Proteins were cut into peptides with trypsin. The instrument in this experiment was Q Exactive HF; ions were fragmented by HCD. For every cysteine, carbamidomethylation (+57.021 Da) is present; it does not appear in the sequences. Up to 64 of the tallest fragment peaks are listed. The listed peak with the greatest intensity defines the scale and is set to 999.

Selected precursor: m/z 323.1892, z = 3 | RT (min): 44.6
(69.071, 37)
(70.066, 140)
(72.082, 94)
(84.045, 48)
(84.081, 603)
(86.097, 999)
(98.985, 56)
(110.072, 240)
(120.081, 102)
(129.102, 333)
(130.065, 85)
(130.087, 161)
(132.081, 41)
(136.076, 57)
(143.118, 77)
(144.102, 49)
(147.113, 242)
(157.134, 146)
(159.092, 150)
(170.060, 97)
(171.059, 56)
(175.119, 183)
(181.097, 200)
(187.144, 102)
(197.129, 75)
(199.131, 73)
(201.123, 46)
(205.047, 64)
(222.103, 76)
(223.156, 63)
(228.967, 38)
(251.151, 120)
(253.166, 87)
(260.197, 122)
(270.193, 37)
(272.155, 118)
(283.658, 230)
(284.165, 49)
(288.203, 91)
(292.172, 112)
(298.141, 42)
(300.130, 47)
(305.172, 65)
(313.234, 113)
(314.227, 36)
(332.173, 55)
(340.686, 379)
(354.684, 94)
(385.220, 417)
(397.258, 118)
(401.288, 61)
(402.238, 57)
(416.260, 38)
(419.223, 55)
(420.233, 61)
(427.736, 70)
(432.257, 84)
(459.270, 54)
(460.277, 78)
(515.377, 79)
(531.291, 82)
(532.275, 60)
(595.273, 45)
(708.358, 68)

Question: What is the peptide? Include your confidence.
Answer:
1. IRDWHLK (high, 99%)

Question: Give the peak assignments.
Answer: 147.113 -> y1, 260.197 -> y2, 397.258 -> y3, 199.131 -> y3++, 292.172 -> y4++, 427.736 -> y6++, 270.193 -> b2, 385.220 -> b3, 708.358 -> b5, 354.684 -> b5++, 129.102 -> y1-H2O, 130.087 -> y1-NH3, 283.658 -> y4-NH3++, 419.223 -> y6-NH3++, 253.166 -> b2-NH3, 223.156 -> internal HL-CO, 251.151 -> internal HL, 595.273 -> internal RDWH, 84.081 -> immonium K-NH3, 86.097 -> immonium L/I, 110.072 -> immonium H, 159.092 -> immonium W

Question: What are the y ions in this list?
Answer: y1, y2, y3, y4 and y6.